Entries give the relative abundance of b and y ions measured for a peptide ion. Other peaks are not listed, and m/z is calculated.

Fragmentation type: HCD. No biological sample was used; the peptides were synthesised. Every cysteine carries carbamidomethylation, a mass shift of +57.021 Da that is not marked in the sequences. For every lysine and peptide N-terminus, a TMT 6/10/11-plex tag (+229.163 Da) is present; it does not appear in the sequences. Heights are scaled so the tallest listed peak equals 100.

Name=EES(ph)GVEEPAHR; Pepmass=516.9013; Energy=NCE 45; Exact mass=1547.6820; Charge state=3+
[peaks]
156.593 / 3 (y2(2+)); 175.119 / 61 (y1); 240.638 / 17 (y4(2+))
312.178 / 18 (y2); 359.213 / 21 (b1); 383.215 / 23 (y3)
480.268 / 100 (y4); 488.255 / 14 (b2); 609.310 / 14 (y5)
738.353 / 15 (y6)
$$$$

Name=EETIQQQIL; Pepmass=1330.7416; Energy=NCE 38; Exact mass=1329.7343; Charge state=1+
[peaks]
132.102 / 1 (y1); 245.186 / 1 (y2); 359.213 / 32 (b1)
488.255 / 57 (b2); 589.303 / 100 (b3); 702.387 / 43 (b4)
830.446 / 43 (b5); 958.504 / 23 (b6); 1086.563 / 12 (b7)
$$$$

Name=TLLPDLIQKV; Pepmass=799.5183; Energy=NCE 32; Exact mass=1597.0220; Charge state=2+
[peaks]
331.218 / 24 (b1); 444.302 / 51 (b2); 475.344 / 14 (y2)
521.329 / 4 (y7(2+)); 557.386 / 100 (b3); 577.871 / 1 (y8(2+))
603.403 / 18 (y3); 716.487 / 7 (y4); 740.979 / 29 (b9(2+))
769.466 / 28 (b5); 829.571 / 27 (y5); 882.550 / 8 (b6)
944.598 / 3 (y6); 995.634 / 8 (b7); 1041.651 / 81 (y7)
1123.692 / 4 (b8); 1154.735 / 12 (y8); 1267.819 / 8 (y9)
$$$$